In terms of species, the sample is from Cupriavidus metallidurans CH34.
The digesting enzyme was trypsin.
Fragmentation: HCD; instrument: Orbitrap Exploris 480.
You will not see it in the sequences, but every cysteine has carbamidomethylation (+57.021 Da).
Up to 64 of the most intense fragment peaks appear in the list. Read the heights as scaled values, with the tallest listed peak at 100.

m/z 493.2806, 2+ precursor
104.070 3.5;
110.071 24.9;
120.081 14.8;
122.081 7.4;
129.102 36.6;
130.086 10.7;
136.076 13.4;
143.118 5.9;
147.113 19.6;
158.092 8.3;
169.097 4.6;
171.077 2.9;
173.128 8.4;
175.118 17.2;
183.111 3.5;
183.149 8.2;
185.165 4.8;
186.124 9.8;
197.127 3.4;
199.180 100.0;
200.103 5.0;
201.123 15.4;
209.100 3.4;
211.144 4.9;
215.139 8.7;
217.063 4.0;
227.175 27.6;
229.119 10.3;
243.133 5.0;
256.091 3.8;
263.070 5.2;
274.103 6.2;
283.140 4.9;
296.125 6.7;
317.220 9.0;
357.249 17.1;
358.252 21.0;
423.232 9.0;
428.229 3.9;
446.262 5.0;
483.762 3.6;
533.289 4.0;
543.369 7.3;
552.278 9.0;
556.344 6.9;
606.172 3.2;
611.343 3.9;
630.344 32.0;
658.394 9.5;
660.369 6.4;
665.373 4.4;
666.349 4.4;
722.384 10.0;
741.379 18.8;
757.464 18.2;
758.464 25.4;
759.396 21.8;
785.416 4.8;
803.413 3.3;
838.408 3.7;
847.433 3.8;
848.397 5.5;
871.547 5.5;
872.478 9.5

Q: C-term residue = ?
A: Lysine (K).

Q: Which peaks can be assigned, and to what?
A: y1 147.113, y3 317.220, y4 446.262, y5 533.289, y6 630.344, y7 759.396, y8 872.478, b2 227.175, y1-H2O 129.102, y1-NH3 130.086, y7-H2O 741.379, y8-NH3(2+) 428.229, a2 199.180, SEG-H2O internal 256.091, SEG internal 274.103

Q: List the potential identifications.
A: {"IIEPSEGLK": "99%"}

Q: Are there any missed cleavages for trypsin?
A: Zero.